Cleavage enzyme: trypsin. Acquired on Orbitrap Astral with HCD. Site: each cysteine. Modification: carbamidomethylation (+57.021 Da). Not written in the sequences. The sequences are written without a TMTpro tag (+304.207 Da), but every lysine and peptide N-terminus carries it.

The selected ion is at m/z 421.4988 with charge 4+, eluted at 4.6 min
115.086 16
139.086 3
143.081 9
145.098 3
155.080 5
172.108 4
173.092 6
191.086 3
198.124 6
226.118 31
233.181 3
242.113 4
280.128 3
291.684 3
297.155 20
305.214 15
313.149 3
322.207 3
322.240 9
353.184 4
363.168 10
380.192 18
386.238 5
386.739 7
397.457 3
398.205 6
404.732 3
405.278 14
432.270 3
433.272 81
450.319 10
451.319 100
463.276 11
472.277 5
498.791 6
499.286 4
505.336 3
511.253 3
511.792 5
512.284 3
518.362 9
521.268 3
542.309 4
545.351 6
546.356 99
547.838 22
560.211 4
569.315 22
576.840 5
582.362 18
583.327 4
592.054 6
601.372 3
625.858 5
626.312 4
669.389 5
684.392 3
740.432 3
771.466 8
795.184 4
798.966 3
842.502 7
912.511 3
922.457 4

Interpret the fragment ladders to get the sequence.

From precursor m/z 421.4988 and charge 4+, the neutral mass comes to 1681.966 Da.

y ions read from the C-terminal end; the starting point is water plus a proton (19.018):
y1 451.319: +432.301 = K(+304.21)
y2 582.362: +131.043 = M
y3 669.389: +87.027 = S
y4 740.432: +71.043 = A
y6 912.511: +172.079 = a gap, perhaps A + T
Last y -> MH+ (whole peptide): 770.46 = a gap, not read here

b ladder, read from the N-terminal end, beginning with a proton (1.007):
b1 433.272: +432.265 = Q with the terminal +304.21
b2 546.356: +113.084 = L/I
b4 771.466: +225.110 = a gap, perhaps P + Q
b5 842.502: +71.036 = A

b 842.502 plus y 740.432 differs from the neutral mass plus two protons by 101.05 = T

Result: QL{225.110}ATASMK, incomplete where a mass is shown. Leu and Ile weigh the same, so both are written L.

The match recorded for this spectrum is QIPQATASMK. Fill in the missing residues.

PQ weighs 225.111, for the gap of 225.110.
The peptide's calculated mass is 1681.968 Da.

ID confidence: 99%
Marked peaks: y1 at 451.32; b2 at 546.36; b1 at 433.27; PQ internal at 226.12; y8 2+ at 569.32; PQA internal at 297.16; y2 at 582.36; tag ion at 305.21; a1 at 405.28; a2 at 518.36; b4 at 771.47; b5 at 842.50; PQAT internal at 398.21; PQ-CO internal at 198.12; AT internal at 173.09; y9 2+ at 625.86; y3 at 669.39; AT-H2O internal at 155.08; y6 at 912.51; AT-CO internal at 145.10; y4 at 740.43; y2 2+ at 291.68